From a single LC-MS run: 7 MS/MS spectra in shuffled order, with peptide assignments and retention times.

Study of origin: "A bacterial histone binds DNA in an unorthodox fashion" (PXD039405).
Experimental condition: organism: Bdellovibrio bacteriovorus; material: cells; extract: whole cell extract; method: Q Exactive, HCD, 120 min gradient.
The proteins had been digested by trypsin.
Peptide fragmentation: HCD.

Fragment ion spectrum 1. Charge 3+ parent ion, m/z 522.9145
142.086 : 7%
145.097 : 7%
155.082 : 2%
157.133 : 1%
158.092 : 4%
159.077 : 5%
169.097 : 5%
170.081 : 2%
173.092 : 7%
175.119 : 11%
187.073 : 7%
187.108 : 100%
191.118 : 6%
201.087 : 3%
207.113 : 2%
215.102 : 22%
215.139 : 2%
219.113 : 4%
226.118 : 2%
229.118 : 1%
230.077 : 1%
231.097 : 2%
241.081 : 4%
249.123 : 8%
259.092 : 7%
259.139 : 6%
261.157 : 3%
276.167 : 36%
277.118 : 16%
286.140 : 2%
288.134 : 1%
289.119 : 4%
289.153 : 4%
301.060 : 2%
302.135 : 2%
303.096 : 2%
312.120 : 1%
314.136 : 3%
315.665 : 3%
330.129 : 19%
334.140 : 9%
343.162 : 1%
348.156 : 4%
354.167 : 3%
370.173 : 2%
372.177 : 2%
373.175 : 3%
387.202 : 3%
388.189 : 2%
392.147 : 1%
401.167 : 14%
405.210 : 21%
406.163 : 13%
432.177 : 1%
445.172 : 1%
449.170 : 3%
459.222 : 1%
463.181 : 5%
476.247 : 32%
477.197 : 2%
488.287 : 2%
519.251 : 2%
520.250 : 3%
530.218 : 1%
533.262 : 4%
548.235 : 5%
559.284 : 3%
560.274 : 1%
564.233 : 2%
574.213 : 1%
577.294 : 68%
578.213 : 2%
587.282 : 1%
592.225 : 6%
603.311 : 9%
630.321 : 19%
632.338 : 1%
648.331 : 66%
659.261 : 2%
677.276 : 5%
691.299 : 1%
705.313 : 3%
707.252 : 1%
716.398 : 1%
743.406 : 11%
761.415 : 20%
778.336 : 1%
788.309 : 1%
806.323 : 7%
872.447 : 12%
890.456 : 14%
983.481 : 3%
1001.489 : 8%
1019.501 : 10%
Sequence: DVDAFEELATAETR, very high
Annotation:
  175.119 y1
  276.167 y2
  405.210 y3
  476.247 y4
  577.294 y5
  289.153 y5^2+
  648.331 y6
  761.415 y7
  890.456 y8
  1019.501 y9
  215.102 b2
  330.129 b3
  401.167 b4
  548.235 b5
  677.276 b6
  806.323 b7
  158.092 y1-NH3
  259.139 y2-NH3
  387.202 y3-H2O
  459.222 y4-NH3
  559.284 y5-H2O
  630.321 y6-H2O
  315.665 y6-H2O^2+
  743.406 y7-H2O
  872.447 y8-H2O
  1001.489 y9-H2O
  312.120 b3-H2O
  659.261 b6-H2O
  788.309 b7-H2O
  187.108 a2
  302.135 a3
  373.175 a4
  145.097 internal AT-CO
  155.082 internal AT-H2O
  159.077 internal DA-CO
  173.092 internal AT
  187.073 internal DA
  191.118 internal AF-CO
  201.087 internal AE
  219.113 internal AF
  231.097 internal ET
  241.081 internal EE-H2O
  249.123 internal FE-CO
  259.092 internal EE
  277.118 internal FE
  286.140 internal VDA
  334.140 internal DAF
  348.156 internal AFE
  354.167 internal EEL-H2O
  372.177 internal EEL
  406.163 internal FEE
  463.181 internal DAFE
  477.197 internal AFEE
Eluted at 126.8 min

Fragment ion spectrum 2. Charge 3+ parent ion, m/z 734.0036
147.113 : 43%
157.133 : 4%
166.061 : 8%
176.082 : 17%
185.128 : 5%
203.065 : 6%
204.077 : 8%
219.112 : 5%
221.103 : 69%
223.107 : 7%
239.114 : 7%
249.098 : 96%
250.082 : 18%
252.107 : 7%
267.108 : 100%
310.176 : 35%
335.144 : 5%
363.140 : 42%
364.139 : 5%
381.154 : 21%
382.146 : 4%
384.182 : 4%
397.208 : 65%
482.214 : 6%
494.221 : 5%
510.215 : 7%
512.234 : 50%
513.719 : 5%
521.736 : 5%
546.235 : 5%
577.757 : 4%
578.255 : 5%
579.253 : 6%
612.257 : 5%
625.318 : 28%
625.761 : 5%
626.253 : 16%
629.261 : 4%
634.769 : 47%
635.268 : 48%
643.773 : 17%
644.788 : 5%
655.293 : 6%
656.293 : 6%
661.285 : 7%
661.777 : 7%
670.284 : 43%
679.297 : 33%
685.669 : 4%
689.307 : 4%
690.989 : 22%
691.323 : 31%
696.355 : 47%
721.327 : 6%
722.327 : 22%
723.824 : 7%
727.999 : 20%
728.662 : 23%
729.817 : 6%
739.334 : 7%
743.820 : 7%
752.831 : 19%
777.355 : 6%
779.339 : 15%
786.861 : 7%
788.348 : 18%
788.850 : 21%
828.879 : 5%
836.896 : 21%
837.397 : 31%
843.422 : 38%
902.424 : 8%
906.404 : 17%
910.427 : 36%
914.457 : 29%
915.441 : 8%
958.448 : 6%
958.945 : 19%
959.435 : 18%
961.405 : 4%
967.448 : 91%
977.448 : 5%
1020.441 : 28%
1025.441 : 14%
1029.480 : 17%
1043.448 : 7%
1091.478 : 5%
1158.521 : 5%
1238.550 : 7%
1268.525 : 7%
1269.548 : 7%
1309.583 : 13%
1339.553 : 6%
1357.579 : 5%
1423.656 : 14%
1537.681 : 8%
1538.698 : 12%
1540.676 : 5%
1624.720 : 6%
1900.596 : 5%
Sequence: EHNFTREEQDAFAIDSYK, very high
Annotation:
  147.113 y1
  310.176 y2
  397.208 y3
  512.234 y4
  625.318 y5
  696.355 y6
  843.422 y7
  914.457 y8
  1029.480 y9
  836.896 y14^2+
  910.427 y15^2+
  967.448 y16^2+
  690.989 y17^3+
  267.108 b2
  381.154 b3
  629.261 b5
  1043.448 b8
  643.773 b10^2+
  1357.579 b11
  679.297 b11^2+
  752.831 b12^2+
  788.348 b13^2+
  494.221 y4-H2O
  958.448 y16-H2O^2+
  249.098 b2-H2O
  363.140 b3-H2O
  384.182 b6-H2O^2+
  1025.441 b8-H2O
  513.719 b8-NH3^2+
  1268.525 b10-H2O
  634.769 b10-H2O^2+
  1339.553 b11-H2O
  670.284 b11-H2O^2+
  743.820 b12-H2O^2+
  779.339 b13-H2O^2+
  239.114 a2
  727.999 parent-H2O^3+
  157.133 internal AI-CO
  185.128 internal AI
  203.065 internal DS
  219.112 internal AF
  252.107 internal HN
  635.268 b10-H2O^2+ M+1
  691.323 y17^3+ M+1
  788.850 b13^2+ M+1
  837.397 y14^2+ M+1
Eluted at 83.1 min

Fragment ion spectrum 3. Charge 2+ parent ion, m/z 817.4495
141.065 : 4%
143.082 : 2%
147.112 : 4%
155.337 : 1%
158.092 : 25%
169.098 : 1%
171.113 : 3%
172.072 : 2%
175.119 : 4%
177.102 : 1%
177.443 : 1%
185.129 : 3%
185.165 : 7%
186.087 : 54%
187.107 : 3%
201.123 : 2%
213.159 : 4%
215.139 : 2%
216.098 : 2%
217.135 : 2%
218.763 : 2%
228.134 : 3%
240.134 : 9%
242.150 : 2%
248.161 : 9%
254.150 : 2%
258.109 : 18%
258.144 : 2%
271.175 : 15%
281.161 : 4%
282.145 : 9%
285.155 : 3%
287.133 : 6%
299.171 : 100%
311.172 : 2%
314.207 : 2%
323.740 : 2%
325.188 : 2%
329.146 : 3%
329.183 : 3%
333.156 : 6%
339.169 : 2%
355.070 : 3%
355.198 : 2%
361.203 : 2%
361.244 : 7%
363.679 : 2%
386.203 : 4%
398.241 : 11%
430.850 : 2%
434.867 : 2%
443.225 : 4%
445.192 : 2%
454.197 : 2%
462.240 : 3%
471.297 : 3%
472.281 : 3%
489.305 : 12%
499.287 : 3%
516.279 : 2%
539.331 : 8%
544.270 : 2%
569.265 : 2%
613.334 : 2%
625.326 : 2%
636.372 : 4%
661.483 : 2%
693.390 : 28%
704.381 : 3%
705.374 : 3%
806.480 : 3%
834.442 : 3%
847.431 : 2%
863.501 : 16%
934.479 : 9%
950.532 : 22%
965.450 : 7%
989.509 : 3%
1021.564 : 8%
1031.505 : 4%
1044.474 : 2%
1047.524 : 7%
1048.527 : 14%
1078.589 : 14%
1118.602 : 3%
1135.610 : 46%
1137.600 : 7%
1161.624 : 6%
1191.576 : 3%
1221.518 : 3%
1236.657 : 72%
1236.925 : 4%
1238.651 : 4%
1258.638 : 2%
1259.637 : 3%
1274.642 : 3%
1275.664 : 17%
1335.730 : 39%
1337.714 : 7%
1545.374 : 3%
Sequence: NAIVTGGASGIGFQITK, very high
Annotation:
  147.112 y1
  248.161 y2
  361.244 y3
  489.305 y4
  636.372 y5
  693.390 y6
  806.480 y7
  863.501 y8
  950.532 y9
  1021.564 y10
  1078.589 y11
  1135.610 y12
  1236.657 y13
  1335.730 y14
  186.087 b2
  299.171 b3
  398.241 b4
  499.287 b5
  613.334 b7
  471.297 y4-H2O
  472.281 y4-NH3
  281.161 b3-H2O
  282.145 b3-NH3
  158.092 a2
  271.175 a3
  171.113 internal GI
  185.129 internal AI
  185.165 internal IV-CO
  201.123 internal VT
  213.159 internal IV
  215.139 internal IT
  216.098 internal TGG
  228.134 internal GIG
  240.134 internal VTG-H2O
  242.150 internal QI
  258.144 internal VTG
  287.133 internal TGGA
  314.207 internal IVT
  329.183 internal ASGI
  333.156 internal GFQ
Eluted at 107.3 min

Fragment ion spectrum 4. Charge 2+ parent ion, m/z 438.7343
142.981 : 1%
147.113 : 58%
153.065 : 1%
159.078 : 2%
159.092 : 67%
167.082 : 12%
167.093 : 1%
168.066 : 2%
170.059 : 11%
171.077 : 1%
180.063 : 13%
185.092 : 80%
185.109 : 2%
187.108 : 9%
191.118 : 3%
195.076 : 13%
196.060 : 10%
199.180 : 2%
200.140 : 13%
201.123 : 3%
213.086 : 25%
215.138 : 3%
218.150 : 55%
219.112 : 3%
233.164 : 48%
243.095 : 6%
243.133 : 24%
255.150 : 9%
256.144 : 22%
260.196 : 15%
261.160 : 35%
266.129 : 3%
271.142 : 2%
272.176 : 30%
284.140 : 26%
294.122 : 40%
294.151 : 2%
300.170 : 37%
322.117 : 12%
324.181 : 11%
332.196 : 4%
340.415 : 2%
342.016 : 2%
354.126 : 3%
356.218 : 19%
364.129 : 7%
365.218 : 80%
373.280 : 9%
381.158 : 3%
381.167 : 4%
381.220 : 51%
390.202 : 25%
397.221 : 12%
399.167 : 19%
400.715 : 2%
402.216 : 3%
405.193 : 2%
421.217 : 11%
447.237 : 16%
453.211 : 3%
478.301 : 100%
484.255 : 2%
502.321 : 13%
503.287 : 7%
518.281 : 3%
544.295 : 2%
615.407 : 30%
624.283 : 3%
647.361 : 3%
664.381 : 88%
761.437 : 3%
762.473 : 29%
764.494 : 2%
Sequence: DPWLFAK, very high
Annotation:
  147.113 y1
  218.150 y2
  365.218 y3
  478.301 y4
  664.381 y5
  761.437 y6
  381.220 y6^2+
  213.086 b2
  399.167 b3
  200.140 y2-H2O
  201.123 y2-NH3
  324.181 y5-NH3^2+
  195.076 b2-H2O
  381.158 b3-H2O
  185.092 a2
  191.118 internal FA-CO
  219.112 internal FA
  256.144 internal PW-CO
  272.176 internal WL-CO
  284.140 internal PW
  300.170 internal WL
  332.196 internal LFA
  397.221 internal PWL
  447.237 internal WLF
  544.295 internal PWLF
  159.092 immonium W
Probably mixed in: IFIEILK (2+, m/z 438.28): y2 260.196, b2 261.160, y3 373.280, y4 502.321, b4 503.287, y5 615.407, y6 762.473
Eluted at 116.5 min

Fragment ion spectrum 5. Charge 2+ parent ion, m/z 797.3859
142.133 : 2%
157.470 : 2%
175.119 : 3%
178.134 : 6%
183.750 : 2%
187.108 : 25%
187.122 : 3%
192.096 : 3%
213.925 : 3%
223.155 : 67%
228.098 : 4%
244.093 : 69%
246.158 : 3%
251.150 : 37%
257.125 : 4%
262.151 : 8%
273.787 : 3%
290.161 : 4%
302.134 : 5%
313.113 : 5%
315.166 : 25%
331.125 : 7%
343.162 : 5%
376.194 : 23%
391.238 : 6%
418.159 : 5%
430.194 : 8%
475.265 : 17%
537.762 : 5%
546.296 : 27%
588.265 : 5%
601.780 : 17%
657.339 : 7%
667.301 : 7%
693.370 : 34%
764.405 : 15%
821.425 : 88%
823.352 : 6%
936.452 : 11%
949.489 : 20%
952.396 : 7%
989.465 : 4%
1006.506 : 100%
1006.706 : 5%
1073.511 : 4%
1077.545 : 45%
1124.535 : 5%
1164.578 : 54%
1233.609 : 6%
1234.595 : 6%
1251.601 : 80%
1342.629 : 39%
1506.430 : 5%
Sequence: GADVSSAGQGAFAVNSR, very high
Annotation:
  175.119 y1
  262.151 y2
  376.194 y3
  475.265 y4
  546.296 y5
  693.370 y6
  764.405 y7
  821.425 y8
  949.489 y9
  1006.506 y10
  1077.545 y11
  1164.578 y12
  1251.601 y13
  244.093 b3
  343.162 b4
  430.194 b5
  588.265 b7
  1233.609 y13-H2O
  315.166 a4
  187.108 internal VS
  257.125 internal AGQ
  302.134 internal DVS
Eluted at 72.3 min

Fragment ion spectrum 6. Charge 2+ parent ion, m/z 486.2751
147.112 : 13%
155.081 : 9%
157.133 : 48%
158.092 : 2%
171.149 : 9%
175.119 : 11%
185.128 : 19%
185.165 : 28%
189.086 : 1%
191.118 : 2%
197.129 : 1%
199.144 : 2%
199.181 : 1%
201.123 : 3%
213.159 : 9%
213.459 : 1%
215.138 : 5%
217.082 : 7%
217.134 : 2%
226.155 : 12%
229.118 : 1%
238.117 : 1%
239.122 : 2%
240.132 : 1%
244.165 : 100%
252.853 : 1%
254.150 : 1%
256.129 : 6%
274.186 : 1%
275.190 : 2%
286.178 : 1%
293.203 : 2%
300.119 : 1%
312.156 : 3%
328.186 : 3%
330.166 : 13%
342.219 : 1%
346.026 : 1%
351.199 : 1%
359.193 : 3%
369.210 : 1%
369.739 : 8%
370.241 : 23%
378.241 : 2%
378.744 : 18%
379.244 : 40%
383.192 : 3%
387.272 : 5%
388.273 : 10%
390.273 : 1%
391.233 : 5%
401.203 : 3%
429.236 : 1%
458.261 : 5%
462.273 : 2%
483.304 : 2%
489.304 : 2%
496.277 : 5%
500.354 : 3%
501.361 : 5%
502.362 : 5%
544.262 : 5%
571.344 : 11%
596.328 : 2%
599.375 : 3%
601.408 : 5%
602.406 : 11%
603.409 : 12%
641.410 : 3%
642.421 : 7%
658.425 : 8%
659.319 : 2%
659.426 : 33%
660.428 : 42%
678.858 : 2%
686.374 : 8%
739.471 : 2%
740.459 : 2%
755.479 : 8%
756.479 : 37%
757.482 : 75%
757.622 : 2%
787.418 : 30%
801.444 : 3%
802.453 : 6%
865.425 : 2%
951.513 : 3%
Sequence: ALTDIVDPK, very high
Annotation:
  147.112 y1
  244.165 y2
  359.193 y3
  458.261 y4
  571.344 y5
  686.374 y6
  787.418 y7
  185.128 b2
  286.178 b3
  401.203 b4
  226.155 y2-H2O
  383.192 b4-H2O
  496.277 b5-H2O
  157.133 a2
  312.156 internal VDP
  328.186 internal DIV
  330.166 internal LTD
  429.236 internal TDIV
Eluted at 87.4 min

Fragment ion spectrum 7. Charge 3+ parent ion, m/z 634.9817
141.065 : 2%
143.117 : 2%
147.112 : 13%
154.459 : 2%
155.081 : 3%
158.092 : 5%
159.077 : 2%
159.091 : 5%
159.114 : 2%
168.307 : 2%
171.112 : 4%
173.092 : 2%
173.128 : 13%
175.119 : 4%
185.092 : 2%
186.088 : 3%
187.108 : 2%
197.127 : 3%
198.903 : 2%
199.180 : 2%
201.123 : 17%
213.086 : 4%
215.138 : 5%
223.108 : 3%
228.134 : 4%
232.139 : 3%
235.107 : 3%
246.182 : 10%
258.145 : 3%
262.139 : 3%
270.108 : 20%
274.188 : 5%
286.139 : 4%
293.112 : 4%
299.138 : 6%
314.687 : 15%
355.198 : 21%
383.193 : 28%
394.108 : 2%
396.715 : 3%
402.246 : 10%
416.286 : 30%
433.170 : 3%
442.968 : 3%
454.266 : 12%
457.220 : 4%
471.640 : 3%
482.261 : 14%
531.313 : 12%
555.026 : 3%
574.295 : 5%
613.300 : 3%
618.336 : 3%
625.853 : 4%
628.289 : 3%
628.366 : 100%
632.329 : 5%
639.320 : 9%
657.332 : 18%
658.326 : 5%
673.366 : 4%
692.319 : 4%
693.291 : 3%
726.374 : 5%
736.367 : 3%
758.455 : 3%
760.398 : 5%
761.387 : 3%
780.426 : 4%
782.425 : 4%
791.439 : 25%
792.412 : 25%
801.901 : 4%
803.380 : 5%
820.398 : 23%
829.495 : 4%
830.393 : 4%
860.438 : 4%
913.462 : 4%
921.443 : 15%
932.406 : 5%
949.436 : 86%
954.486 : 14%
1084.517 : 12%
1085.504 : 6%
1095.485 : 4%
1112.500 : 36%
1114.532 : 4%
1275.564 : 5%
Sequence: NADRISYEYYPDGLVK, very high
Annotation:
  147.112 y1
  246.182 y2
  416.286 y4
  531.313 y5
  628.366 y6
  314.687 y6^2+
  791.439 y7
  954.486 y8
  801.901 y13^2+
  186.088 b2
  457.220 b4
  657.332 b6
  820.398 b7
  949.436 b8
  1112.500 b9
  1275.564 b10
  639.320 b6-H2O
  932.406 b8-NH3
  1095.485 b9-NH3
  158.092 a2
  921.443 a8
  143.117 internal GL-CO
  171.112 internal GL
  173.128 internal IS-CO
  185.092 internal PD-CO
  201.123 internal IS
  213.086 internal PD
  270.108 internal PDG
  286.139 internal DGL
  293.112 internal YE
  383.193 internal PDGL
  433.170 internal YPDG
  482.261 internal PDGLV
Eluted at 93.6 min